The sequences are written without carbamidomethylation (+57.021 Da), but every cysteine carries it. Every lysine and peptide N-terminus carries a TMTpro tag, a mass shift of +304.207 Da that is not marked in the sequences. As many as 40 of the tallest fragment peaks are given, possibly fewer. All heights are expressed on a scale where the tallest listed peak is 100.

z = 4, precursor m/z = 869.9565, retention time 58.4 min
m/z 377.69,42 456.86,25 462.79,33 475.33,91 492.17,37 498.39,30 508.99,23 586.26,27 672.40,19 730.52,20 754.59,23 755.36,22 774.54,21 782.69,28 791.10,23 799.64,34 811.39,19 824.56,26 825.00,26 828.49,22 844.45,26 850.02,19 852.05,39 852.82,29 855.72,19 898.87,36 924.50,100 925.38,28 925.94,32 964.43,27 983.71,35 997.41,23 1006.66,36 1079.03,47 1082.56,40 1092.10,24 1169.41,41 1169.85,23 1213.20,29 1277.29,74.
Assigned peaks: 586.26 [y6], 377.69 [y8²⁺], 811.39 [y9], 924.50 [y10], 462.79 [y10²⁺], 498.39 [y11²⁺], 1169.41 [y23²⁺], 475.33 [b2], 456.86 [b7²⁺], 1082.56 [b9], 1213.20 [b21²⁺], 1277.29 [b23²⁺], 754.59 [y8 or y17²⁺], 925.38 [y10 M+1]
Shortlist:
#1 GLP[Oxidation]GPP[Oxidation]GAVGPAGKDGEAGAQGAP[Oxidation]GPAGPAGER, 0.35
#2 another sequence or form, 0.65
Neutral mass: 3475.797 Da

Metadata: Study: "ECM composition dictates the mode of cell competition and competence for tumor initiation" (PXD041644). The sample under study is from Mus musculus. Sample conditions: material: dermis. Enzyme: trypsin. Instrument: Orbitrap Fusion Lumos, CID. Fragment m/z values are accurate only to about 0.5.